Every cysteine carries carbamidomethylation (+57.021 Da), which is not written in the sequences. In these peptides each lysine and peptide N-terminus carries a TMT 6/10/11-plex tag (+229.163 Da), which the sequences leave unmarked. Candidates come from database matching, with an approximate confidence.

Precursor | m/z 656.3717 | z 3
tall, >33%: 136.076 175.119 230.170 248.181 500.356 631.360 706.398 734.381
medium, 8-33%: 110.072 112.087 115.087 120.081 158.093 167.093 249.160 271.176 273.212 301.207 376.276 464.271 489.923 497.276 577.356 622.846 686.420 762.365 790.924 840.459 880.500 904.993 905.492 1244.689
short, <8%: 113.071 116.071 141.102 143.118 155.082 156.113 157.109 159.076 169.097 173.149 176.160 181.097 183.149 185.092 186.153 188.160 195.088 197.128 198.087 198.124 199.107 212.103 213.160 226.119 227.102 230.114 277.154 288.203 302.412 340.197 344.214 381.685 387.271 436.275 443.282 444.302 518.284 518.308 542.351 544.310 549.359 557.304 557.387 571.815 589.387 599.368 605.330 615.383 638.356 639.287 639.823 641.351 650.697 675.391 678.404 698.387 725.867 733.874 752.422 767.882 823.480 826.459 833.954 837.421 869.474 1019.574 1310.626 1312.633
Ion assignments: [(175.119, "y(1)"), (288.203, "y(2)"), (387.271, "y(3)"), (500.356, "y(4)"), (615.383, "y(5)"), (686.420, "y(6)"), (823.480, "y(7)"), (880.500, "y(8)"), (631.360, "y(11)++"), (752.422, "y(13)++"), (833.954, "y(14)++"), (301.207, "b(1)"), (464.271, "b(2)"), (577.356, "b(3)"), (706.398, "b(4)"), (544.310, "b(7)++"), (641.351, "b(9)++"), (734.381, "b(11)++"), (790.924, "b(12)++"), (840.459, "b(13)++"), (157.109, "y(1)-H2O"), (158.093, "y(1)-NH3"), (271.176, "y(2)-NH3"), (1019.574, "y(9)-NH3"), (1244.689, "y(11)-NH3"), (622.846, "y(11)-NH3++"), (725.867, "b(11)-NH3++"), (273.212, "a(1)"), (436.275, "a(2)"), (549.359, "a(3)"), (678.404, "a(4)"), (650.697, "p-NH3+++"), (167.093, "internal GH-CO"), (195.088, "internal GH"), (198.124, "internal PQ-CO"), (199.107, "internal EP-CO"), (213.160, "internal IV"), (226.119, "internal PQ"), (227.102, "internal EP"), (249.160, "internal YI-CO"), (277.154, "internal YI"), (110.072, "imm. H"), (112.087, "imm. R-NH3"), (136.076, "imm. Y"), (230.170, "cleaved tag")]
Rank 1: AYIEPQRGHADIVIR, 99%
Elemental formula: C85[13C]4H144N25[15N]O24
Mass error: -0.9 ppm
Share of listed intensity explained: 66%
Order not shown by the fragments: P5-R7

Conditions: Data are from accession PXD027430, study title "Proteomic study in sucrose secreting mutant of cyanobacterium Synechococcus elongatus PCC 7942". Species sampled: Synechococcus elongatus PCC 7942 = FACHB-805. The sample: strain: PCC 7942. The digestion used trypsin. Instrument of acquisition: Q Exactive HF.